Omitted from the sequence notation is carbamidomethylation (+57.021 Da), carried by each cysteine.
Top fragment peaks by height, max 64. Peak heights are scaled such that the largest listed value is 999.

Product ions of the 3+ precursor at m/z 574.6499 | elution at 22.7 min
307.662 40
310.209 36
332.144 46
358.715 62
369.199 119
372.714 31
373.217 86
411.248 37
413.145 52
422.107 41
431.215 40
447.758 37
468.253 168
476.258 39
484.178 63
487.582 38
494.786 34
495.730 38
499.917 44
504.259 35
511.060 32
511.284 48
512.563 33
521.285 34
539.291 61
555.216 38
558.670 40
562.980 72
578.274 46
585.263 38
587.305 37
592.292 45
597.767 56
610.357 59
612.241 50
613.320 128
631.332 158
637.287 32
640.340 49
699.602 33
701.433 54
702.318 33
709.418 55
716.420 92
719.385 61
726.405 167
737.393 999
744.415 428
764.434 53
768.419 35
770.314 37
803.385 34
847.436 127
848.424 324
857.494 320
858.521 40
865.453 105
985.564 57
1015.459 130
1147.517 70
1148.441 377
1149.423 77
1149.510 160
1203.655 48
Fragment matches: 332.14 is b3, 369.20 is y7^2, 372.71 is b7^2, 431.22 is b4, 468.25 is y4, 504.26 is PTAPH internal, 521.29 is y5-18, 539.29 is y5, 613.32 is b6-18, 631.33 is b6, 640.34 is y6, 716.42 is a7, 719.39 is y7-18, 726.41 is b7-18, 737.39 is y7, 744.42 is b7, 764.43 is y14^2, 847.44 is y8-18, 848.42 is y8-17, 857.49 is b8, 865.45 is y8, 985.56 is b9
Putative peptide: GHHVLSLIQPTAPHSK
Reliability: 90%
PTMs: none
Elemental formula: C77H124N24O21
Calculated monoisotopic mass: 1720.9373 Da
Precursor mass error: -5.5 ppm
Intensity explained: 59%
Order not shown by the fragments: G1-H2, L5-S6, P13-K16

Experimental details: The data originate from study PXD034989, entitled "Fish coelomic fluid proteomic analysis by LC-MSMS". Sample conditions: organism: Oncorhynchus mykiss. Proteins were digested with trypsin. For these measurements the instrument was timsTOF Pro.